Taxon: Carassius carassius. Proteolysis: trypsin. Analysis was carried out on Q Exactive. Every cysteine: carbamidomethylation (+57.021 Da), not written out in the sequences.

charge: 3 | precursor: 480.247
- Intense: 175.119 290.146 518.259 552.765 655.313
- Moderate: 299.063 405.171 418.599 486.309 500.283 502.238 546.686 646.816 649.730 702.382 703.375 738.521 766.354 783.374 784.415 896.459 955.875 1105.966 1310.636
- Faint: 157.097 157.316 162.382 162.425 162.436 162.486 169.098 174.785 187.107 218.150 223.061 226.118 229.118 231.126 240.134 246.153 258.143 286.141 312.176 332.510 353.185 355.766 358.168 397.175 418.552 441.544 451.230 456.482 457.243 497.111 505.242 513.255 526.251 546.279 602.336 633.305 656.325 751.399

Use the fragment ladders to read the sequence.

The precursor sits at m/z 480.247 with charge 3+, so the neutral mass is 1437.719 Da.

y series | from C-terminus | start H2O + H+ (19.018):
y1 175.119: +156.101 = R
y2 290.146: +115.027 = D
y3 405.171: +115.025 = D
y4 518.259: +113.088 = L/I
y5 655.313: +137.054 = H
y6 783.374: +128.061 = Q
y7 896.459: +113.085 = L/I
y? 1310.636: +414.177 = a gap, not read here
Delta (MH+ - last y): 128.09 = K

b series read N-terminus first; origin at a proton (1.007):
b2 258.143: +257.136 = a mass that would fit A + W, or E + K, or R + T
b? 784.415: +526.272 = a gap, not read here

From b 258.143, y 1310.636 and the neutral mass: 129.05 = E
From b 258.143, y 896.459 and the neutral mass: 285.13 = a mass that would fit E + R, or V + W

These steps get as far as KE<285.13>LQHLDDR, leaving the gaps open. L stands for leucine or isoleucine, which have the same mass.

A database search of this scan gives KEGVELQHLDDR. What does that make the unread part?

285.13 = GVE (calculated 285.132)
Peptide mass: 1437.721 Da (calculated).

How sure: 0.99
What each peak is:
655.313  y5
290.146  y2
175.119  y1
518.259  y4
1310.636  y11
896.459  y7
783.374  y6
405.171  y3
766.354  y6-NH3
784.415  b7
646.816  y11-H2O++
258.143  b2
526.251  b5-NH3
513.255  y8++
240.134  b2-H2O
229.118  int(VE)
157.097  int(GV)
286.141  int(EGV)